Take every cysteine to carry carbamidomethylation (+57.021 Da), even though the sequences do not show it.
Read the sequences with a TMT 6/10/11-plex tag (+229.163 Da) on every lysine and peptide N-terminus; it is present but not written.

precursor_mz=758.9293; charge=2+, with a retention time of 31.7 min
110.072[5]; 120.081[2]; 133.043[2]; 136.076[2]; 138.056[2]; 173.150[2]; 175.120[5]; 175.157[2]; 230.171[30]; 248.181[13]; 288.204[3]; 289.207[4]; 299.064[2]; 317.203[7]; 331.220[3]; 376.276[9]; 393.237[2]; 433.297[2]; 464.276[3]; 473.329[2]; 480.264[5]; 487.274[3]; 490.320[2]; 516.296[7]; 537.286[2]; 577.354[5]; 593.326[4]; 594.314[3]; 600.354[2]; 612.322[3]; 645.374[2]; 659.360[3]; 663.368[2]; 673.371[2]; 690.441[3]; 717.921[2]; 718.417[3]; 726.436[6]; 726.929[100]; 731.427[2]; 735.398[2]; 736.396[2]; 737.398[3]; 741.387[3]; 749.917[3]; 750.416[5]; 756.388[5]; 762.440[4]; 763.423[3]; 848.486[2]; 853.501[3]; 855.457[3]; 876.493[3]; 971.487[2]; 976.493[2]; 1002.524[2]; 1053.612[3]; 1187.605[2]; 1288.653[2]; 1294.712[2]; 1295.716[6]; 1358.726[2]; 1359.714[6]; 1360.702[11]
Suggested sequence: SM(ox)SLYLSNK
How sure: strong
Alternative assignments: -
PTMs: oxidation on M2; Elemental formula: C61[13C]8H115N13[15N]2O20S; Share of listed intensity explained: 53%; Bonds covered: 7 of 8
Identified fragments:
Y immonium: 136.076
whole tag: 230.171
a1: 289.207
b1: 317.203
y1: 376.276
b3-64: 487.274
y2: 490.320
y3: 577.354
b4-64: 600.354
y4: 690.441
parent-64^2: 726.929
parent-18^2: 749.917
parent-17^2: 750.416
b5-64: 763.423
y5: 853.501
y7: 1053.612

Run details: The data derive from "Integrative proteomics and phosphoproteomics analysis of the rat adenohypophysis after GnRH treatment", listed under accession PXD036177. The analysed material came from Rattus norvegicus. The sample: material: adenohypophysis; multiplexed conditions: negative control and GnRH (gonadorelin) treated. The protease used was trypsin. How were the spectra acquired? On Q Exactive HF, using HCD.